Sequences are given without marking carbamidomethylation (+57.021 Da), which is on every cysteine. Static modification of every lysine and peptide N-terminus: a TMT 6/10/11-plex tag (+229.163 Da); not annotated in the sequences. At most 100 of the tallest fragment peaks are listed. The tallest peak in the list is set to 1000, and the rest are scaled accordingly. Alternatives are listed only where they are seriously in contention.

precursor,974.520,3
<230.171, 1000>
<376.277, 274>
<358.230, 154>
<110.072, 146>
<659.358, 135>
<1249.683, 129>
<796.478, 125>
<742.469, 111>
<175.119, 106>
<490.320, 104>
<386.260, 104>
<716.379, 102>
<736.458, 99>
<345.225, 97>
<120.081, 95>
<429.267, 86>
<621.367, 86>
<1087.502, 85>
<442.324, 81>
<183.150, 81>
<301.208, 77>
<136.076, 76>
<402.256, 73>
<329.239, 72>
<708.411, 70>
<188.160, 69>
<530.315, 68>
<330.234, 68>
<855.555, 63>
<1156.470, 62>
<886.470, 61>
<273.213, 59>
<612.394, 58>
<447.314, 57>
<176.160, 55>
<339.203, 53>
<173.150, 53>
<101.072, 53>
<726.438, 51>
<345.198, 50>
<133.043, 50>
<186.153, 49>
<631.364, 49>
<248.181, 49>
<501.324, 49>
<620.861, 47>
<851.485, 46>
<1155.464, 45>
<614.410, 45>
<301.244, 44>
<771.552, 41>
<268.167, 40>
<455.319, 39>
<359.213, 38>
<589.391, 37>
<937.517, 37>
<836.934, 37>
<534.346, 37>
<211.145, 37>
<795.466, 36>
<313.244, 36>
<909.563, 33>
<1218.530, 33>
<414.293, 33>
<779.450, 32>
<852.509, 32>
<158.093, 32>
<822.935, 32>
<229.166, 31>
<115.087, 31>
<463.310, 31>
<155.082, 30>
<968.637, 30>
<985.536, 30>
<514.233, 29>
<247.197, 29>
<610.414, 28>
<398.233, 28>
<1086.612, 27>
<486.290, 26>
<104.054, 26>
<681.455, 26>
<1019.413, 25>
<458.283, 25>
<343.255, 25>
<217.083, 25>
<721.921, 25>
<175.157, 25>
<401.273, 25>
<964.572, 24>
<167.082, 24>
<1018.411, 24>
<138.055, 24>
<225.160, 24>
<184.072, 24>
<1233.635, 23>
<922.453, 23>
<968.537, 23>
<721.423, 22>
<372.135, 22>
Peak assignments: {"y1 +K": 376.28, "y2 +N": 490.32, "y3 +V": 589.39, "y4 +F": 736.46, "y5 +D": 851.49, "y6 +L": 964.57, "y9 +PGM": 1249.68, "y11^2 +PK": 852.51, "b1 +Q": 358.23, "b2 +A": 429.27, "b3 +T": 530.32, "b4 +E": 659.36, "b5 +G": 716.38, "b8 +PCN": 1087.50, "b11^2 +MPK": 836.93, "y10-NH3^2": 795.47, "a1": 330.23, "a2": 401.27, "a4": 631.36, "internal-PCN": 372.14, "internal-PGMLD": 514.23, "Q immonium": 101.07, "M immonium": 104.05, "F immonium": 120.08, "C(cam) immonium": 133.04, "cleaved tag": 230.17}
Proposed peptides:
1. QATEGPCNMPKPGMLDFVNK (0.99)
Mods: only the fixed ones; Explained intensity: 45%; Backbone bonds with an ion: 14 of 19; Observed mass: 2920.538 Da

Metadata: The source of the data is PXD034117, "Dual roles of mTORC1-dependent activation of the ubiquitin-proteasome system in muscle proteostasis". Sample source (organism): Mus musculus. Recorded for this sample: material: skeletal muscle. Proteins were cut into peptides with trypsin. Run on Q Exactive HF.